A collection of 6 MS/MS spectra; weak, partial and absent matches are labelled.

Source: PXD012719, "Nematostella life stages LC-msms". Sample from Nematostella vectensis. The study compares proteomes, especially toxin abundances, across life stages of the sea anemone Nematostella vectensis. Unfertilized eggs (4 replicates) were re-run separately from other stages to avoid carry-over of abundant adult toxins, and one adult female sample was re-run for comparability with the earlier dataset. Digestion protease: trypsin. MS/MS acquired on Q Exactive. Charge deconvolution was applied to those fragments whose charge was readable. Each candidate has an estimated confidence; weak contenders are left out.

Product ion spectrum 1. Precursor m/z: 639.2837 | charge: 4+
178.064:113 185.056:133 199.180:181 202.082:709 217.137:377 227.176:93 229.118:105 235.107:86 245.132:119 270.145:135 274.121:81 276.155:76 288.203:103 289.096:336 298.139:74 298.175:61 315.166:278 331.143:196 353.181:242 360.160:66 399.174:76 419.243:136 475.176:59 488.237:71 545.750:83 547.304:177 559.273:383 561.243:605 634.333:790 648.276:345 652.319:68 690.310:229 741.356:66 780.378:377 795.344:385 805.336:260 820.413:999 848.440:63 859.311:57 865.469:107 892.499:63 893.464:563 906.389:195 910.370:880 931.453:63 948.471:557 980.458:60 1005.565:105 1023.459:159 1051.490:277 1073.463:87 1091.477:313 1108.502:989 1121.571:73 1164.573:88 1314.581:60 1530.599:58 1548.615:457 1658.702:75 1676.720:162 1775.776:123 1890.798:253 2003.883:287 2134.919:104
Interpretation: SNIMLDVKPWDDETDMAEM(cam)EK
Conf.: 20%
Close rivals: SNIMLDVKPWDDETDM(cam)AEMEK (10%); SNIMLDVKPWDDETDMAE(cam)MEK (10%)
The fragments leave the site open.
Observed mass: 2553.106 Da
Annotation, assuming the first:
185.056 b2-NH3
202.082 b2
276.155 y2
298.139 b3-NH3
315.166 b3
795.344 y6
910.370 y7
1890.798 b16

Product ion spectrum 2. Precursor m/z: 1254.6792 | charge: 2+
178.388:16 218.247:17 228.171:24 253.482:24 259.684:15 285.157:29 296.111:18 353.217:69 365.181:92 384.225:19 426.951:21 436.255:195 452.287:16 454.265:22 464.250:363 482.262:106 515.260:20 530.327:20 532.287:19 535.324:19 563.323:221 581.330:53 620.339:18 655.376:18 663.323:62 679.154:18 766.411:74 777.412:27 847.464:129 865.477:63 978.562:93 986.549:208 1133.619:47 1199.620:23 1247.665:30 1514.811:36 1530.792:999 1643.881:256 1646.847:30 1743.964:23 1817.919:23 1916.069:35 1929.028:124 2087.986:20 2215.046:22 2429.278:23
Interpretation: EPVGVVGQVIPWNFPLLMQAWK
Conf.: 90%
Species: Nematostella vectensis
Observed mass: 2507.344 Da
Annotation:
285.157 VGQ internal
353.217 PVGV internal
365.181 b4-H2O
384.225 VVGQ internal
452.287 PVGVV internal
454.265 a5
464.250 b5-H2O
482.262 b5
515.260 y4-NH3
532.287 y4
563.323 b6-H2O
581.330 b6
620.339 b7-H2O
663.323 y5
766.411 b8
847.464 b9-H2O
865.477 b9
978.562 b10
986.549 y8
1133.619 y9
1247.665 y10
1530.792 y12
1643.881 y13

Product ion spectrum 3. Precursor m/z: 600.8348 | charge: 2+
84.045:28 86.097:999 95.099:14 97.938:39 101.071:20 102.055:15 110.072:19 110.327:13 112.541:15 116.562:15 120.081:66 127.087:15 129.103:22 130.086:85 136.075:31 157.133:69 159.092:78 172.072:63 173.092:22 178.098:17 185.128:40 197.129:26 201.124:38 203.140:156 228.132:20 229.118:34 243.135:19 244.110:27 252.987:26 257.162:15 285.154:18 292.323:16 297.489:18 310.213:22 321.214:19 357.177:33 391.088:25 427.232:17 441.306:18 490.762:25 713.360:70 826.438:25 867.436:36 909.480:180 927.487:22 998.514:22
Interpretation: VGWEQLLTAIA
Conf.: 55%
Observed mass: 1199.655 Da
Annotation:
84.045 immonium E-H2O
86.097 immonium L/I
101.071 immonium Q
102.055 immonium E
129.103 a2
159.092 immonium W
173.092 TA internal
185.128 y2-H2O
203.140 y2
713.360 b6
826.438 b7
909.480 b8-H2O
927.487 b8
998.514 b9

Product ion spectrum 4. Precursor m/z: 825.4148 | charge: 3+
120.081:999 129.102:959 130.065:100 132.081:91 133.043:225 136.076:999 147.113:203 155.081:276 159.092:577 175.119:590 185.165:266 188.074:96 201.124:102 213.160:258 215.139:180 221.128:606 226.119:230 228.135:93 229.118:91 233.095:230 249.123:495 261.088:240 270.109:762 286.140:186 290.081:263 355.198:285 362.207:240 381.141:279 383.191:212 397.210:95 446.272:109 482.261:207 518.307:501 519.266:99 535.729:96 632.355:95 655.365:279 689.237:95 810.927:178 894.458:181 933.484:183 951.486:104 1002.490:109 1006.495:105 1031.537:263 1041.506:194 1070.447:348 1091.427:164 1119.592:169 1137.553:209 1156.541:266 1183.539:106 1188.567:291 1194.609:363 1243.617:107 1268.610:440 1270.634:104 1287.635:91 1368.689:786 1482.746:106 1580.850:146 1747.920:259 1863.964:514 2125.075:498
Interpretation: DPGIEPGDIVIVLDEQEHPVFR
Conf.: 90%
Species: Nematostella vectensis
Observed mass: 2473.223 Da
Annotation:
120.081 immonium F
175.119 y1
270.109 b3
286.140 GDI internal
355.198 a4
383.191 b4
397.210 PGIE internal
482.261 PGDIV internal
518.307 y4
655.365 y5
894.458 y7-H2O
933.484 y16^2
1041.506 y8
1156.541 y9
1368.689 y11
1580.850 y13

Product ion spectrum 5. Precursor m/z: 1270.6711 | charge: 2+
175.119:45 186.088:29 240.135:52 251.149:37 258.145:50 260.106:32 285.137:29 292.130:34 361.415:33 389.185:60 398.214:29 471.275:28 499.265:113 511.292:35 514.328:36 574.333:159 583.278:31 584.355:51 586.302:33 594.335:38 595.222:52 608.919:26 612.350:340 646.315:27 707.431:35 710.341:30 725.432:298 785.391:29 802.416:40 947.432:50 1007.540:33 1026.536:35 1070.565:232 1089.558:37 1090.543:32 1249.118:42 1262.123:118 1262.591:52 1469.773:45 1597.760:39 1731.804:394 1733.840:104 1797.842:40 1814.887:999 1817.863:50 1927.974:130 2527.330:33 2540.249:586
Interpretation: TIFHLLPSGQFIDGGPLGDAGLTGR picked at isotope +1
Conf.: 90%
Species: Nematostella vectensis
Observed mass: 2539.328 Da (M+1 peak)
Annotation:
175.119 y1
186.088 GQ internal
251.149 HL internal
398.214 IFH internal
499.265 b4
574.333 y6
584.355 a5
594.335 b5-H2O
612.350 b5
707.431 b6-H2O
725.432 b6
1070.565 y12
1089.558 y22^2
1469.773 b13
1797.842 y19-NH3
1814.887 y19
1927.974 y20

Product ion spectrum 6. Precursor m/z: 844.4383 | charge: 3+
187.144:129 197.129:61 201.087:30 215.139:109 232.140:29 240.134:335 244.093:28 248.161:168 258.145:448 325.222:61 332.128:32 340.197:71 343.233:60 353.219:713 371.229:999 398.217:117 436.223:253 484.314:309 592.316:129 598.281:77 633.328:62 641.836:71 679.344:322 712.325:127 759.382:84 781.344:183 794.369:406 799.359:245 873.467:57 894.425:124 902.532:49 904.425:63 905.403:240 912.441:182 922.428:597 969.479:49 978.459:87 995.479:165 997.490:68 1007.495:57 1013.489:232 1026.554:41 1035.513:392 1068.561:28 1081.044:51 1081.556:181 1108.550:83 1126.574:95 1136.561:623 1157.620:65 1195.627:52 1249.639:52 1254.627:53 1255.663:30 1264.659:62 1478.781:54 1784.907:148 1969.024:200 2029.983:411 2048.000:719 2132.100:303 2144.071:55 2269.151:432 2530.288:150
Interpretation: (carb)-ITLIPNKEENSLTIQDSGVGMTK
Conf.: 85%
Observed mass: 2530.293 Da
Annotation:
187.144 TL-CO internal
197.129 TL-H2O internal
215.139 TL internal
240.134 b2-H2O
244.093 EN internal
248.161 y2
258.145 b2
340.197 PNK internal
343.233 a3
353.219 b3-H2O
371.229 b3
436.223 y4
484.314 b4
592.316 y6
598.281 PNKEE internal
633.328 b11-NH3^2
641.836 b11^2
679.344 y7
712.325 PNKEEN internal
794.369 y8
904.425 y9-H2O
905.403 y9-NH3
922.428 y9
1035.513 y10
1081.044 y20^2
1136.561 y11
1195.627 b10
1249.639 y12
1264.659 b11-H2O
1478.781 b13-H2O
2029.983 y19-H2O
2048.000 y19
2144.071 y20-NH3